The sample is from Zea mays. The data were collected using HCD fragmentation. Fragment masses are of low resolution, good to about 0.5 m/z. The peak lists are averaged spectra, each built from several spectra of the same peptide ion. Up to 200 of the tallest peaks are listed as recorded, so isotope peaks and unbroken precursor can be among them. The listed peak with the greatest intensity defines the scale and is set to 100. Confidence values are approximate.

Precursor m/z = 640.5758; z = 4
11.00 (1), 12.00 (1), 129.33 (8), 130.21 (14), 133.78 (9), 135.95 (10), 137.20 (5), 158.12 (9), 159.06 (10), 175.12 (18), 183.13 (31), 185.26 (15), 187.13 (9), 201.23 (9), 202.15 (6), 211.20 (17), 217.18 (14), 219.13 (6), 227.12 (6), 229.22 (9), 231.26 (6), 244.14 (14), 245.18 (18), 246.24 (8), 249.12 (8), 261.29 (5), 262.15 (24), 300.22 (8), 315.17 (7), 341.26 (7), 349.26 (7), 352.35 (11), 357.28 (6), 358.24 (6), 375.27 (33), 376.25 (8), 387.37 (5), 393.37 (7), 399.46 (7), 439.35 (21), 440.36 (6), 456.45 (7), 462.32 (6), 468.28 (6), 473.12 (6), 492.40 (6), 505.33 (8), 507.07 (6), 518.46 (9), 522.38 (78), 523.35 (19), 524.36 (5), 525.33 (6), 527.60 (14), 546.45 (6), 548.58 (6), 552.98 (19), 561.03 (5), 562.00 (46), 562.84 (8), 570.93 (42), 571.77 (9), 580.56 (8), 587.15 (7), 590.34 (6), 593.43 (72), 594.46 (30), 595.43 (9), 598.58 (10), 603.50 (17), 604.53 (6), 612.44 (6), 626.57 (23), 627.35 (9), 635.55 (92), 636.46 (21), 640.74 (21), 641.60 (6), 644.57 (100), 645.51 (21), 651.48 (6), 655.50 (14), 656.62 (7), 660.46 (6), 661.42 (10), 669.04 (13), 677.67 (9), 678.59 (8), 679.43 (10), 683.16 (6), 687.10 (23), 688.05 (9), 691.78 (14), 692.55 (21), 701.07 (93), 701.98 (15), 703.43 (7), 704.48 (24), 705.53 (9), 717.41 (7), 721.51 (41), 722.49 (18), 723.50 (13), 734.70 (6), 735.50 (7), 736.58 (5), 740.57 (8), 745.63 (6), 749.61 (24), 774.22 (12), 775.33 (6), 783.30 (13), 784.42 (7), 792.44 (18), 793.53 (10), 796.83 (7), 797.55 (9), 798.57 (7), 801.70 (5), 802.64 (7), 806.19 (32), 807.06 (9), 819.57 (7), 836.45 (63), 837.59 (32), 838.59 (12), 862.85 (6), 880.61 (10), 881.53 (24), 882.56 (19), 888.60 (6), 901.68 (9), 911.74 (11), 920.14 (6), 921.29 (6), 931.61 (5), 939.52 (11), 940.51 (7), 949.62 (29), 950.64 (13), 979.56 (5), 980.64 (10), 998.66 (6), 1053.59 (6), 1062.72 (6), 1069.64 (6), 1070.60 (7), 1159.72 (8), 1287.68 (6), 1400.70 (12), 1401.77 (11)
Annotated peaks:
y1 175.12
y2 262.15
y3 375.27
y4 522.38
y5 593.43
y6 721.51
y7 836.45
y8 949.62
y9 1062.72
y10 1159.72
y10++ 580.56
b5 679.43
b6 792.44
b7 939.52
b8 1053.59
b8++ 527.60
b9++ 570.93
b10 1287.68
b10++ 644.57
b11 1400.70
b11++ 701.07
b12++ 749.61
b13++ 806.19
b15++ 920.14
y1-NH3 158.12
y2-NH3 245.18
y3-H2O 357.28
y3-NH3 358.24
y4-NH3 505.33
y6-H2O 703.43
y6-NH3 704.48
y8-H2O 931.61
b4-NH3 525.33
b5-H2O 661.42
b10-H2O++ 635.55
a2 249.12
y3 M+1 376.25
y4 M+1 523.35
y5 M+1 594.46
y6-NH3 M+1 705.53
y6 M+1 722.49
b6 M+1 793.53
y7 M+1 837.59
b7 M+1 940.51
y8 M+1 950.64
b11 M+1 1401.77
Peptide: EFQHHLFNSM[Oxidation]LPLLDQAFLSR, probability 0.99
PTMs: oxidation on M10
Molecular formula: C117H175N31O32S
Calculated mass: 2558.2740 Da
Intensity explained: 52%
Order not fixed by the main ion series: E1-H5